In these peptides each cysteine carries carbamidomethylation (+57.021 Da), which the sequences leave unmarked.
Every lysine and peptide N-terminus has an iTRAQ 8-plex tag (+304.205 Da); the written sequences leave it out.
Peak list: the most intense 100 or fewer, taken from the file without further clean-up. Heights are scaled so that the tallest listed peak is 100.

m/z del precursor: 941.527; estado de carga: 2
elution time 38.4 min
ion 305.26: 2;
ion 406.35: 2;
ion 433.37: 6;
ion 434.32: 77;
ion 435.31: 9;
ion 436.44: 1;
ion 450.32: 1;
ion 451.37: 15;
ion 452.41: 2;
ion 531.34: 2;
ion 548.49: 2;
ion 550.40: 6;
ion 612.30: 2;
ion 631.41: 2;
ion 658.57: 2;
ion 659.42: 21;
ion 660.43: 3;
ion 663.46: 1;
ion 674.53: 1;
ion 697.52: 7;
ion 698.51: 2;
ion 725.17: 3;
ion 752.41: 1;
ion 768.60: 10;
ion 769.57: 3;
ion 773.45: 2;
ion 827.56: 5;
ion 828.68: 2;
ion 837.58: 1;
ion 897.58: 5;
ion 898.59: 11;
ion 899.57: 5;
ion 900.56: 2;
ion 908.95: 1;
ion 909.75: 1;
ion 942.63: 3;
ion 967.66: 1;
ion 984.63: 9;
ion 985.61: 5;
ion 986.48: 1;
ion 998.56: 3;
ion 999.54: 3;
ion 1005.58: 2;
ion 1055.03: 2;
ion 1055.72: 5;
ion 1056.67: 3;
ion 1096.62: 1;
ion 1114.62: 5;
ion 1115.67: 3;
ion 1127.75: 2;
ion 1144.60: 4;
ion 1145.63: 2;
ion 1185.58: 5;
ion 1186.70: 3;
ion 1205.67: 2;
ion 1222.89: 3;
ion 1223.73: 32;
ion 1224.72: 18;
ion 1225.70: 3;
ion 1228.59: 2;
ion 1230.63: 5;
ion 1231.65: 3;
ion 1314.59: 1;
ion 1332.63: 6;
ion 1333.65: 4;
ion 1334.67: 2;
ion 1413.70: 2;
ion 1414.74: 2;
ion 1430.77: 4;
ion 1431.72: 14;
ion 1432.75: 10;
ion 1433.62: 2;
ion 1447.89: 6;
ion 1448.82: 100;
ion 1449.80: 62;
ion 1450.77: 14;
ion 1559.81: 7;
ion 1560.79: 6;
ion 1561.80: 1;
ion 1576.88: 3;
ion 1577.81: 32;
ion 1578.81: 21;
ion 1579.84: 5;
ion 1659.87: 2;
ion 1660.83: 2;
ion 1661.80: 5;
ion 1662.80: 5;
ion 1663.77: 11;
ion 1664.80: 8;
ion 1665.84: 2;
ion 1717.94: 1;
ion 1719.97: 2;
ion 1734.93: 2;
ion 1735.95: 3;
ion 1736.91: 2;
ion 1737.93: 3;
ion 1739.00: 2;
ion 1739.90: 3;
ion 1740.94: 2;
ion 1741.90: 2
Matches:
#1 EPQPAASEAFVK, almost certain, 99%
Mods: only the fixed ones
Calculated mass: 1881.0457 Da
Explained intensity: 68%
Bond coverage: 9 of 11
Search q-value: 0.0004
Protein: PRKCA-binding protein (Pick1, Q9EP80)
Residues: 198-209
Fragment assignments:
ion	m/z
y1-H2O	433.37
b1	434.32
b1 13C	435.31
y1	451.37
y1 13C	452.41
y2	550.40
b3	659.42
b3 13C	660.43
y3	697.52
y3 13C	698.51
y11(2+)	725.17
y4	768.60
y4 13C	769.57
b5	827.56
b5 13C	828.68
y5	897.58
b6	898.59
b6 13C	899.57
y6	984.63
b7	985.61
b7 13C	986.48
y7	1055.72
y7 13C	1056.67
b8	1114.62
b8 13C	1115.67
b9	1185.58
b9 13C	1186.70
y9	1223.73
y9 13C	1224.72
b10	1332.63
b10 13C	1333.65
b11-H2O	1413.70
y11-H2O	1430.77
b11	1431.72
b11 13C	1432.75
y11	1448.82
y11 13C	1449.80

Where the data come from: Sample organism: Rattus rattus. Sample details: material: INS-1E insulinoma cells; strain: INS-1E. The proteins were cleaved with trypsin. Spectra from LTQ Orbitrap Velos, fragmentation method CID. Low-resolution MS/MS; allow 0.5 m/z on fragment masses.